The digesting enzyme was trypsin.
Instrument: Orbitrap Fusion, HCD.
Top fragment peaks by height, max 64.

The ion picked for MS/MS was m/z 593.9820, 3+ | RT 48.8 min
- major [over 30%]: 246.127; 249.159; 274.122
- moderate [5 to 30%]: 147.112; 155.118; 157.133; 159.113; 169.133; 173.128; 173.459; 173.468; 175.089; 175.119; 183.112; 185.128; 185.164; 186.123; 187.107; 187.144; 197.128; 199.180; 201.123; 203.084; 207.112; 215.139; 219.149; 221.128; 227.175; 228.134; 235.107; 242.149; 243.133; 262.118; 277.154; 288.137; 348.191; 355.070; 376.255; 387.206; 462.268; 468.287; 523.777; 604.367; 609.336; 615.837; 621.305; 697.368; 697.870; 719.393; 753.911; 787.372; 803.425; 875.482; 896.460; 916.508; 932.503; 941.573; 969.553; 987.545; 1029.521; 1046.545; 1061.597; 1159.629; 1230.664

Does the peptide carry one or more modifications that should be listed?
Yes. To report: carbamidomethylation on C1.

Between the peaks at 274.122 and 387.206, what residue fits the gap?
The step is 113.084; leucine or isoleucine (L/I) has residue mass 113.084 and matches it.

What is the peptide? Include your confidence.
C[+57.0215]LLYALNGGVDEVTKK, 99%

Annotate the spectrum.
[(147.112, "y1"), (376.255, "y3"), (604.367, "y5"), (719.393, "y6"), (875.482, "y8"), (932.503, "y9"), (1046.545, "y10"), (523.777, "y10^2"), (1159.629, "y11"), (1230.664, "y12"), (615.837, "y12^2"), (697.368, "y13^2"), (753.911, "y14^2"), (274.122, "b2"), (387.206, "b3"), (621.305, "b5"), (1029.521, "y10-NH3"), (246.127, "a2"), (348.191, "int(LYA)"), (697.870, "y13^2 iso1")]

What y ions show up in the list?
y1, y3, y5, y6, y8, y9, y10, y11, y12, y13 and y14.

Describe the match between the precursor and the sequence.
With a calculated m/z of 593.9818, the error comes to +0.3 ppm.